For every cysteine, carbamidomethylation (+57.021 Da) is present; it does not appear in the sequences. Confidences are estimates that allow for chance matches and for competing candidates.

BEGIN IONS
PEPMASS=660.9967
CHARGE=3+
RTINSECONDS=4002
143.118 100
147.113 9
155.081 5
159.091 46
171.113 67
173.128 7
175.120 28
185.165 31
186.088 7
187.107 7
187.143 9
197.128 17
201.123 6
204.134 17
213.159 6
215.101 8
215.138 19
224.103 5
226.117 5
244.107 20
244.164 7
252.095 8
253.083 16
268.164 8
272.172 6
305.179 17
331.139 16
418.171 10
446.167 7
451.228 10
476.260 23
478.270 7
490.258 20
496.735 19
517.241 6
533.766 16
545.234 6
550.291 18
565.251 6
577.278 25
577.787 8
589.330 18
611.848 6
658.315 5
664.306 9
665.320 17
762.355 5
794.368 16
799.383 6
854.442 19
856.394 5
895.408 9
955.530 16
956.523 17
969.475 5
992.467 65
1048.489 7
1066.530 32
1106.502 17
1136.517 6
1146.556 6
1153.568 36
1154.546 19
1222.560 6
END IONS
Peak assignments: 175.120 y1, 226.117 y3^2, 451.228 y3, 496.735 y8^2, 545.234 y9-NH3^2, 550.291 y4, 665.320 y5, 794.368 y6, 895.408 y7, 992.467 y8, 1106.502 y9
Peptide candidates:
* GNIYGRLTNPTEDVFER	very strong
Mods: none | Formula: C86H133N25O29 | Precursor error: -0.9 ppm | Intensity explained: 20% | Cleavages seen: 8 of 16 | Neutral mass: 1979.968 Da | Termini: one end was not made by the enzyme

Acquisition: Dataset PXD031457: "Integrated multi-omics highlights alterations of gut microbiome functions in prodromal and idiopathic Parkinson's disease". Sample details: organism: human gut metagenome; material: feces. Protein digestion was performed with trypsin. Which instrument? Q Exactive HF.